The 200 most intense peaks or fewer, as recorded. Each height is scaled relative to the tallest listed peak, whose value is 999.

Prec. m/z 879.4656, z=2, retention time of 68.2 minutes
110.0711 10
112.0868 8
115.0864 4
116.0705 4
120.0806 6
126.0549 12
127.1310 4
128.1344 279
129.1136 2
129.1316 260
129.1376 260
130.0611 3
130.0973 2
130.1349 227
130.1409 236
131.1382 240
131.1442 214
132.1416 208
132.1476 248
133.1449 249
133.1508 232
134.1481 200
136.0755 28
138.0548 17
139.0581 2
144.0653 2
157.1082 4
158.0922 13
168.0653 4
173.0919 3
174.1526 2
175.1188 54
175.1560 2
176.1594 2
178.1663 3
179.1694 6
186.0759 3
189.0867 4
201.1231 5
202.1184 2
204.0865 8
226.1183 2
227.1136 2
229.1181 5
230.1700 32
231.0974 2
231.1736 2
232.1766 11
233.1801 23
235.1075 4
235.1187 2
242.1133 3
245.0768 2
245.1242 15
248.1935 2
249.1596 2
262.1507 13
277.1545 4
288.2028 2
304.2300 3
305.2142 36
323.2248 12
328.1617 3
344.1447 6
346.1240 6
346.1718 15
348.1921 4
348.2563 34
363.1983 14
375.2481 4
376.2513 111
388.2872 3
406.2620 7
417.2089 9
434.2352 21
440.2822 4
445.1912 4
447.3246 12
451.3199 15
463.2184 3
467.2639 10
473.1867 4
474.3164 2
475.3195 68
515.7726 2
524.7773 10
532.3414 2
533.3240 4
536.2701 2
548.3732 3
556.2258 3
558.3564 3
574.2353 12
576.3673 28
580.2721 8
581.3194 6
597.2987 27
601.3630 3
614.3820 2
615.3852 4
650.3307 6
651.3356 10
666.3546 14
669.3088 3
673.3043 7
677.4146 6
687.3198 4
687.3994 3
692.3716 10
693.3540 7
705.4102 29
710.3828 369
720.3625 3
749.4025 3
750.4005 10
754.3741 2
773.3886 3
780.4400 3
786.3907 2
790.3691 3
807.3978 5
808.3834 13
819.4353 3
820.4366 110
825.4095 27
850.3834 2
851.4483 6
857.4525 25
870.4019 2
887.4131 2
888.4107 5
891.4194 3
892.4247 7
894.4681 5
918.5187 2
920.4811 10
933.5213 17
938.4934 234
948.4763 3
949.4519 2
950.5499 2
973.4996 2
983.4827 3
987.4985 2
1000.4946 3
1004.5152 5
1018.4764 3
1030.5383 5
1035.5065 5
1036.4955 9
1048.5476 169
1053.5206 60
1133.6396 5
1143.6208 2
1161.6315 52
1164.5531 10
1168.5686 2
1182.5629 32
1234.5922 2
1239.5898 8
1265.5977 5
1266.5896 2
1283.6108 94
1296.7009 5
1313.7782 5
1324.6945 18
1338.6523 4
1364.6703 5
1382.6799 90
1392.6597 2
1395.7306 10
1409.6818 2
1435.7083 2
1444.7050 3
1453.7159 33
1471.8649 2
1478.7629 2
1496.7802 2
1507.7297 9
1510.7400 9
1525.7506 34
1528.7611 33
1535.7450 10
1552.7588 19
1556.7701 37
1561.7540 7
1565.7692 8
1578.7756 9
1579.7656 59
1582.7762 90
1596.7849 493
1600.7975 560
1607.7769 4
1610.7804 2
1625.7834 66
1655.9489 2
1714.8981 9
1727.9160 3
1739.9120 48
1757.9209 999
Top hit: [+304.2071]-AVTEDLDLYATSR (almost certain, 99%)
Molecular formula: C70[13C]7H125N17[15N]2O27
Monoisotopic mass: 1756.9168 Da
Precursor mass error: -0.1 ppm
Intensity explained: 74%
Cleavages seen: 12 of 12
Protein: Calcium uptake protein 3, mitochondrial (Micu3, A0A8I6A2H6)
Species: Rattus norvegicus
Observed mass: 1756.917 Da
Peak annotations: {"175.12": "y1", "262.15": "y2", "363.20": "y3", "434.24": "y4", "597.30": "y5", "710.38": "y6", "825.41": "y7", "938.49": "y8", "1053.52": "y9", "1182.56": "y10", "1283.61": "y11", "1382.68": "y12", "376.25": "b1", "475.32": "b2", "576.37": "b3", "705.41": "b4", "820.44": "b5", "933.52": "b6", "1048.55": "b7", "1161.63": "b8", "1324.69": "b9", "1395.73": "b10", "1496.78": "b11", "157.11": "y1-H2O", "158.09": "y1-NH3", "245.12": "y2-NH3", "346.17": "y3-NH3", "417.21": "y4-NH3", "580.27": "y5-NH3", "692.37": "y6-H2O", "693.35": "y6-NH3", "807.40": "y7-H2O", "808.38": "y7-NH3", "920.48": "y8-H2O", "1035.51": "y9-H2O", "1036.50": "y9-NH3", "1164.55": "y10-H2O", "1265.60": "y11-H2O", "1364.67": "y12-H2O", "558.36": "b3-H2O", "687.40": "b4-H2O", "1030.54": "b7-H2O", "1143.62": "b8-H2O", "1478.76": "b11-H2O", "348.26": "a1", "447.32": "a2", "548.37": "a3", "677.41": "a4", "1133.64": "a8", "1296.70": "a9", "1757.92": "precursor", "344.14": "int. DLD", "346.12": "int. TED", "348.19": "int. LYA", "445.19": "int. VTED", "463.22": "int. DLYA", "473.19": "int. EDLD", "112.09": "Imm-R-NH3", "129.11": "Imm-R", "136.08": "Imm-Y", "305.21": "whole tag", "127.13": "reporter", "128.13": "reporter", "129.13": "reporter", "129.14": "reporter", "130.13": "reporter", "130.14": "reporter", "131.14": "reporter", "131.14": "reporter", "132.14": "reporter", "132.15": "reporter", "133.14": "reporter", "133.15": "reporter", "134.15": "reporter"}

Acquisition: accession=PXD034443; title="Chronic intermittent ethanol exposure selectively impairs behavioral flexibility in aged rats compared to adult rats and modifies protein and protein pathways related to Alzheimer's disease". The analysed material came from Rattus norvegicus. Sample details: material: hippocampus; time: aged (70 weeks old at start); tmt mix: ethanol gavage and water gavage rats; fraction: 16. The enzyme used for digestion was trypsin. Measured on Q Exactive HF.